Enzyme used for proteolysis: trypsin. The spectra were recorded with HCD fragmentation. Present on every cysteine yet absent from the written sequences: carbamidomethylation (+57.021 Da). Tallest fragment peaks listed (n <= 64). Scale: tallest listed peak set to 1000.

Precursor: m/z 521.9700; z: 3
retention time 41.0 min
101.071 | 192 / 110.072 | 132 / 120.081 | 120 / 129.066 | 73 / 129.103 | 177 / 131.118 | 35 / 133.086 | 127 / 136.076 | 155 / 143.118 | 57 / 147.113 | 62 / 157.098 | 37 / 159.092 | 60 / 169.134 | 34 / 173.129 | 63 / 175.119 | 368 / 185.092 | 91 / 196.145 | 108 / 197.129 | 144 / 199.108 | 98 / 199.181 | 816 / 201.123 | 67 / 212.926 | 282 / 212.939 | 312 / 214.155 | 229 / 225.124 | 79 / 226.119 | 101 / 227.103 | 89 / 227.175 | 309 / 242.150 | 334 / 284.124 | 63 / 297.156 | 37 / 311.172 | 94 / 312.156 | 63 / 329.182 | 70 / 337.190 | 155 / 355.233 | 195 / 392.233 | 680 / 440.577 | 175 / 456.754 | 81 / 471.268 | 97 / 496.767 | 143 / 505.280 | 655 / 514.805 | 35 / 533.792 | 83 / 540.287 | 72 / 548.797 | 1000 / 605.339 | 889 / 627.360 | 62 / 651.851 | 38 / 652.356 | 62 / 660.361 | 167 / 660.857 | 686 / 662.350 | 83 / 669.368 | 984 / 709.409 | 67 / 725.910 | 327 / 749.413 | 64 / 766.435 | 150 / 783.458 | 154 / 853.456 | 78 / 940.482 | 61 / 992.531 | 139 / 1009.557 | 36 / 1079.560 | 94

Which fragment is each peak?
175.119 = y1, 783.458 = y7, 392.233 = y7 2+, 456.754 = y8 2+, 1009.557 = y9, 505.280 = y9 2+, 548.797 = y10 2+, 605.339 = y11 2+, 669.368 = y12 2+, 725.910 = y13 2+, 227.175 = b2, 355.233 = b3, 709.409 = y6-NH3, 766.435 = y7-NH3, 992.531 = y9-NH3, 496.767 = y9-NH3 2+, 1079.560 = y10-NH3, 540.287 = y10-NH3 2+, 660.361 = y12-H2O 2+, 660.857 = y12-NH3 2+, 199.181 = a2, 157.098 = int(SP-CO), 173.129 = int(IS-CO), 185.092 = int(SP), 199.108 = int(PE-CO), 201.123 = int(IS), 214.155 = int(LQ-CO), 227.103 = int(PE), 242.150 = int(LQ), 284.124 = int(PEG), 311.172 = int(QIS-H2O), 329.182 = int(QIS), 101.071 = Q immonium

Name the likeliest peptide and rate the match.
1) ILQISPEGPLQGRR 99%

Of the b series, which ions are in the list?
b2 and b3.

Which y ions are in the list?
y1, y7, y8, y9, y10, y11, y12 and y13.

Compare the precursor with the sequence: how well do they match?
theoretical_mz=521.9704; error=-0.7 ppm.

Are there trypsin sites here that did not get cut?
1 left uncut: after R13.